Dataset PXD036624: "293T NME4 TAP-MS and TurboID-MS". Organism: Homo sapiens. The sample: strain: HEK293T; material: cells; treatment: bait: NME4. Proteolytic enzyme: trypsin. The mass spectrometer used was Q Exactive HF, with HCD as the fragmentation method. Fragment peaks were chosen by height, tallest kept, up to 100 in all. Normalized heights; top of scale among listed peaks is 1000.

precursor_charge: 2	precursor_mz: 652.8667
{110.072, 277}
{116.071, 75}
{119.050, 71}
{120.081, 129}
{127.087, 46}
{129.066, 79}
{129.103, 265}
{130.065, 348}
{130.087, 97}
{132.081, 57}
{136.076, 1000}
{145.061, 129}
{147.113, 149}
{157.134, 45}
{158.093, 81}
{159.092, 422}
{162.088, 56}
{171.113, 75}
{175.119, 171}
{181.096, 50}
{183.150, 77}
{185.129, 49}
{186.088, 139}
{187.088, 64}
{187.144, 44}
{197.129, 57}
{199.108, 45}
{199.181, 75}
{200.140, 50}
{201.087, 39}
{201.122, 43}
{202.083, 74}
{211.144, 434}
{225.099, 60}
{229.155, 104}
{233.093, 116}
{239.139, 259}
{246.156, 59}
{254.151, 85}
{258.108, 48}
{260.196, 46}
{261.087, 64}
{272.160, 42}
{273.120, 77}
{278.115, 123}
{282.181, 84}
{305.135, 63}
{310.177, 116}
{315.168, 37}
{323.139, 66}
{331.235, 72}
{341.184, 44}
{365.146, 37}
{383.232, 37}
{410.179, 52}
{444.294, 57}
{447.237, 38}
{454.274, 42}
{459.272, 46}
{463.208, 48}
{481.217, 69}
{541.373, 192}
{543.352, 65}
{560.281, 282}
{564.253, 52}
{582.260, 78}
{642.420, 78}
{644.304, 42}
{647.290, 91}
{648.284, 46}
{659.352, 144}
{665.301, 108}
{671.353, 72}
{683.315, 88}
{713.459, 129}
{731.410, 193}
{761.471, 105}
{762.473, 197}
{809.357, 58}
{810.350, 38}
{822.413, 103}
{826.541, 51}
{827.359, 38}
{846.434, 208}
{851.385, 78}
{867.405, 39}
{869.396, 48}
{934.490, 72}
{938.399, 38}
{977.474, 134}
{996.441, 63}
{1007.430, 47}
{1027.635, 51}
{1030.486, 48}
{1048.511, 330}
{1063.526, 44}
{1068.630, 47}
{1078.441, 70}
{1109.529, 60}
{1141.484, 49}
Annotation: 147.11 (y1+ +K); 260.20 (y2+ +I); 331.24 (y3+ +A); 541.37 (y5+ +PI); 642.42 (y6+ +T); 713.46 (y7+ +A); 826.54 (y8+ +L); 278.12 (b2+ +YN); 365.15 (b3+ +S); 129.10 (y1-H2O+); 130.09 (y1-NH3+); 261.09 (b2-NH3+); 136.08 (imm. Y)
Top candidate: YNSNLATPIAIK (99%)
Mods: none | Mass error: +4.0 ppm | Cleavages seen: 9 of 11 | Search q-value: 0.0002 | Protein's organism: Homo sapiens | Observed mass: 1303.719 Da